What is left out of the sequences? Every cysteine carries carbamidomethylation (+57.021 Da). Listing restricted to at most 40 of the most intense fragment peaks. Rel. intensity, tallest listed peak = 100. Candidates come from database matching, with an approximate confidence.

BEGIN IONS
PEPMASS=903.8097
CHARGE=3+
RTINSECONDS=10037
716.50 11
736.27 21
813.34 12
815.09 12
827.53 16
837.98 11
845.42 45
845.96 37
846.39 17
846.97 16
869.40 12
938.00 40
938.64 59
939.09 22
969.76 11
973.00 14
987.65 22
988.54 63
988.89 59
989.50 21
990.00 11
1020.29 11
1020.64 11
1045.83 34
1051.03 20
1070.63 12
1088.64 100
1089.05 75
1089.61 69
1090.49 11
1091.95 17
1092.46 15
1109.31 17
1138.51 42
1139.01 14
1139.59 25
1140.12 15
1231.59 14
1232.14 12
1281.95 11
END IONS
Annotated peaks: 1070.63 y_10, 845.42 y_15²⁺, 938.00 y_17²⁺ +GQ, 988.54 y_18²⁺ +T, 1088.64 y_20²⁺ +SL, 1138.51 y_21²⁺ +V, 1231.59 y_23²⁺ +GE, 1281.95 y_24²⁺ +T, 1020.64 b_10, 869.40 b_16²⁺ or y_8-NH3
Candidate sequences: {"FTGEVSLTGQPFVM[Oxidation]EPSKTVGQLLK": "fairly confident, 90%"}
Modifications: oxidation on M14
Chemical formula: C122H197N29O38S
Calculated monoisotopic mass: 2708.4095 Da
Mass error: -0.8 ppm
Precursor neutral mass: 2708.407 Da
Order not shown by the fragments: G3-E4, S6-L7, G9-Q10, P11-E15, P16-K25

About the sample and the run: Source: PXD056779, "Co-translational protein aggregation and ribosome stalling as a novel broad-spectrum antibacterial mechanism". Source species: Escherichia coli. The sample: material: cells. Proteins were digested with trypsin. Run on LTQ Orbitrap Elite. Fragment m/z values are accurate only to about 0.5.